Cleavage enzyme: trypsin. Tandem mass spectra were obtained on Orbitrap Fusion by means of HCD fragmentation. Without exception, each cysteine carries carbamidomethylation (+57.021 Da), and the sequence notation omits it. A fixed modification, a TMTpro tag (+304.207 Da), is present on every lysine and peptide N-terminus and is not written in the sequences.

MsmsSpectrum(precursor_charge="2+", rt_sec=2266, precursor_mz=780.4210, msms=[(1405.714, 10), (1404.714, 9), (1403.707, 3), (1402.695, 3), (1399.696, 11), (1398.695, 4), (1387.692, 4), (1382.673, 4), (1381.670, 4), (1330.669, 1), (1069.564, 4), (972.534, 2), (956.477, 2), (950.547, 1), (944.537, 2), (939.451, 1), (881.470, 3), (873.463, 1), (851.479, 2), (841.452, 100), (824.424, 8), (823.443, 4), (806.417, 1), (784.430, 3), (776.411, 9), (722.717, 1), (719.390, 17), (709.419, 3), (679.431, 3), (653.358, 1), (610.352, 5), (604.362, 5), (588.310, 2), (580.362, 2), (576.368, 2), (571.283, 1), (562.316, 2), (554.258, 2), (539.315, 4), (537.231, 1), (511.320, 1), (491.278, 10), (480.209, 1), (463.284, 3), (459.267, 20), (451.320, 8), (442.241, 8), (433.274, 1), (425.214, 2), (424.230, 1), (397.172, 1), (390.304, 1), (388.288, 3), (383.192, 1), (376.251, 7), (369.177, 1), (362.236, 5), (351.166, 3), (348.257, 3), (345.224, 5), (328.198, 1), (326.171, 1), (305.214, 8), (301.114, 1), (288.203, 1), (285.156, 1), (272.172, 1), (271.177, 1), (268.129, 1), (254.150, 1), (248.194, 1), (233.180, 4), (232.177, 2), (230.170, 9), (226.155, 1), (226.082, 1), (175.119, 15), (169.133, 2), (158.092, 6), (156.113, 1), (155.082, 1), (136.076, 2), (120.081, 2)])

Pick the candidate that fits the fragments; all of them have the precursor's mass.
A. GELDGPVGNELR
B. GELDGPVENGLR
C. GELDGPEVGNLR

GELDGPVENGLR (B).

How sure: confident
Fragment annotation: y8 at 841.452 | y4 at 459.267 | b4 at 719.390 | y1 at 175.119 | b2 at 491.278 | b5 at 776.411 | y8-NH3 at 824.424 | y4-NH3 at 442.241 | intact tag at 305.214 | y1-NH3 at 158.092 | b1 at 362.236 | b3 at 604.362 | y3 at 345.224 | y10 at 1069.564 | y8-H2O at 823.443 | a2 at 463.284 | y7 at 784.430 | y9 at 956.477 | b7 at 972.534 | a7 at 944.537 | a3 at 576.368 | y5 at 588.310 | internal-DGPV at 369.177 | y3-NH3 at 328.198 | internal-NGL at 285.156 | y5-NH3 at 571.283 | internal-LDGP at 383.192 | internal-PVE at 326.171 | internal-GP at 155.082 | internal-GPV at 254.150 | y2-NH3 at 271.177 | y2 at 288.203 | b6 at 873.463 | y9-NH3 at 939.451 | internal-ENG at 301.114